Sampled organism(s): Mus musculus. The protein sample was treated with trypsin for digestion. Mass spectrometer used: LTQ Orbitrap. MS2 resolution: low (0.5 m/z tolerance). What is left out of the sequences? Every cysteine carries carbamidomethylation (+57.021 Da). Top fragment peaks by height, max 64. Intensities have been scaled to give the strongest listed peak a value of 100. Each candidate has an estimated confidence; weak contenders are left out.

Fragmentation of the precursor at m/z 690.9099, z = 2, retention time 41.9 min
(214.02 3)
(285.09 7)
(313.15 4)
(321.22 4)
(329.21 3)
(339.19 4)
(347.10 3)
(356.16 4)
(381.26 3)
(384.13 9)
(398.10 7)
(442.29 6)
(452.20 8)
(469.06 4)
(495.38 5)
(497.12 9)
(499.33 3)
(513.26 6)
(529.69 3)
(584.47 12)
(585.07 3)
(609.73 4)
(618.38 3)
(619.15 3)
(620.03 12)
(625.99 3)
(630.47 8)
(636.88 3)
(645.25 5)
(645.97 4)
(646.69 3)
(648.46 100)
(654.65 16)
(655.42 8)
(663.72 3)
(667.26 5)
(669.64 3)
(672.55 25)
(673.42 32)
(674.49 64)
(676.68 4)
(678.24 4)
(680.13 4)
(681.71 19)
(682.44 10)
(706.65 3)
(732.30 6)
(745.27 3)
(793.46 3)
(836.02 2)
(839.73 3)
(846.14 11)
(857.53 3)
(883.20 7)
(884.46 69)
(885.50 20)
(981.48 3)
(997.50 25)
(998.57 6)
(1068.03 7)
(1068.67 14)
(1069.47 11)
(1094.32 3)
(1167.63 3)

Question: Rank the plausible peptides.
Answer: AAAVALPEEELK[+6.0201]K[+6.0201]
Est. probability: 0.99

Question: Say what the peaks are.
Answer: 214.02 -> b3, 285.09 -> a4, 313.15 -> b4, 356.16 -> a5, 384.13 -> b5, 497.12 -> b6, 499.33 -> y8 2+, 584.47 -> y10 2+, 620.03 -> y11 2+, 681.71 -> prec-H2O 2+, 884.46 -> y7, 885.50 -> y7 iso1, 981.48 -> b10, 997.50 -> y8, 998.57 -> y8 iso1, 1068.67 -> y9, 1167.63 -> y10

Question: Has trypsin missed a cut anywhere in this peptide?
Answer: No site was missed.

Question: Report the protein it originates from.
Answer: Rab3 GTPase-activating protein catalytic subunit (Rab3gap1, Q80UJ7), residues 904 to 916.

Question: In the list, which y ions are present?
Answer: y7, y8, y9, y10 and y11.